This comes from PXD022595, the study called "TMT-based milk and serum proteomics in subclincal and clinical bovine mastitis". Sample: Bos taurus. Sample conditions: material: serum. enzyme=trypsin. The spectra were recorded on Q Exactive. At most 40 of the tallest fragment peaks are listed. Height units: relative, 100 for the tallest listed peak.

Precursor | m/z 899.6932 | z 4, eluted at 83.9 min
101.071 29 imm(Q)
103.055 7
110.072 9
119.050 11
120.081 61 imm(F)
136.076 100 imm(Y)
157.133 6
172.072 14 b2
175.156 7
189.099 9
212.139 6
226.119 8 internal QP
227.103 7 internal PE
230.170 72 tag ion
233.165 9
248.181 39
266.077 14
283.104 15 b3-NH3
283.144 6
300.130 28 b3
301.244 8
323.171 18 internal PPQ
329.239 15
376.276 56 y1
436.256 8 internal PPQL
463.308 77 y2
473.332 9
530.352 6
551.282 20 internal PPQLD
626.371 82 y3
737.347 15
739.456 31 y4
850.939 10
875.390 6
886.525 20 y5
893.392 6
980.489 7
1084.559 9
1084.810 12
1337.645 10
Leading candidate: NGQPESEDK(+229.16)YGTTPPQLDADSSYFLYSK(+229.16)
Chance of being right: 90%
Modifications: a TMT 6/10/11-plex tag on K9 and a TMT 6/10/11-plex tag on K28
Chemical formula: C154[13C]8H241N35[15N]2O55
Explained intensity: 73%
Bond coverage: 7 of 27
Protein: Ig-like domain-containing protein (A0A3Q1M3L6)
Organism: Bos taurus
Precursor neutral mass: 3594.744 Da
Order not shown by the fragments: N1-G2, P4-Y23